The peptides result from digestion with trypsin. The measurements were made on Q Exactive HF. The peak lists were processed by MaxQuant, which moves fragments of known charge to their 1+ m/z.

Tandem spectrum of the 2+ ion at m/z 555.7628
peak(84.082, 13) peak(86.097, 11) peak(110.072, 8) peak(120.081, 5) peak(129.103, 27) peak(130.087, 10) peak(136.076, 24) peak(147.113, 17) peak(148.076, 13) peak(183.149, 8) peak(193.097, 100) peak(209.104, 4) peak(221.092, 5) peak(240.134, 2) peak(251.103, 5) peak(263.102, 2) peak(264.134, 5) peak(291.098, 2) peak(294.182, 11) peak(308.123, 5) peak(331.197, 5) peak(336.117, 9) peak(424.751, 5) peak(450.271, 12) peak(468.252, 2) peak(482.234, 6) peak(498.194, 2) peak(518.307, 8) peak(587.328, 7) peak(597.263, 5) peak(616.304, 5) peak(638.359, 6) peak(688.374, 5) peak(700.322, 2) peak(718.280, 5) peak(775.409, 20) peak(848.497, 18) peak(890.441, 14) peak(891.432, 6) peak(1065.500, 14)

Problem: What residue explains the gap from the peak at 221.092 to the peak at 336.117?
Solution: The two peaks differ by 115.025; this matches aspartate (D), residue mass 115.027.

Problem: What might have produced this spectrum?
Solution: (+57.02)-YDSTHGVFK, good, 85%; another sequence or form, speculative, 15%

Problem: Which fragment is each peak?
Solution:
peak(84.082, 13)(immonium K-NH3) peak(86.097, 11)(?) peak(110.072, 8)(immonium H) peak(120.081, 5)(immonium F) peak(129.103, 27)(y1-H2O) peak(130.087, 10)(y1-NH3) peak(136.076, 24)(immonium Y) peak(147.113, 17)(y1) peak(148.076, 13)(?) peak(183.149, 8)(?) peak(193.097, 100)(a1) peak(209.104, 4)(?) peak(221.092, 5)(b1) peak(240.134, 2)(?) peak(251.103, 5)(?) peak(263.102, 2)(?) peak(264.134, 5)(?) peak(291.098, 2)(?) peak(294.182, 11)(y2) peak(308.123, 5)(a2) peak(331.197, 5)(?) peak(336.117, 9)(b2) peak(424.751, 5)(?) peak(450.271, 12)(y4) peak(468.252, 2)(?) peak(482.234, 6)(?) peak(498.194, 2)(?) peak(518.307, 8)(?) peak(587.328, 7)(y5) peak(597.263, 5)(?) peak(616.304, 5)(?) peak(638.359, 6)(?) peak(688.374, 5)(y6) peak(700.322, 2)(?) peak(718.280, 5)(b6) peak(775.409, 20)(y7) peak(848.497, 18)(?) peak(890.441, 14)(y8) peak(891.432, 6)(?) peak(1065.500, 14)(?)